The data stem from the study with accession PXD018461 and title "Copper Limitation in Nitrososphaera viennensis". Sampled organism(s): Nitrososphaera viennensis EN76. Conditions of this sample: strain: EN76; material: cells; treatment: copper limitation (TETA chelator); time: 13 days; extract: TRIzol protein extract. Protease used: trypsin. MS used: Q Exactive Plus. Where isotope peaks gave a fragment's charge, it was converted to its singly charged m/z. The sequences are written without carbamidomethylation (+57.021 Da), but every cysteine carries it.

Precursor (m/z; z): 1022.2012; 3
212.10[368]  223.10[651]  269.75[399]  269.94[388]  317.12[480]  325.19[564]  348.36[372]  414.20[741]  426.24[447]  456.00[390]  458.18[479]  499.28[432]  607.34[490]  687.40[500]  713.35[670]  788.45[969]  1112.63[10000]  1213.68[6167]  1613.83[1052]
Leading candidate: VANEIDAPLVANMIEDGVTPNLTGQELLK [probable, 90%]
Chemical formula: C133H222N34O46S; Theoretical neutral mass: 3063.5798 Da; Precursor mass error: +0.6 ppm; Share of listed intensity explained: 88%; Bond coverage: 7 of 28; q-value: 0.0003; Precursor neutral mass: 3063.582 Da; Order not shown by the fragments: V1-E4, I5-A7, P8-I14, E15-V18, P20-L22, G24-K29
Fragment assignments: 212.10 internal-PN; 325.19 internal-PNL; 414.20 b4; 426.24 internal-TPNL; 499.28 y9-18^2+; 607.34 y11^2+; 687.40 y6; 713.35 b7; 788.45 y7; 1112.63 y10; 1213.68 y11; 1613.83 y15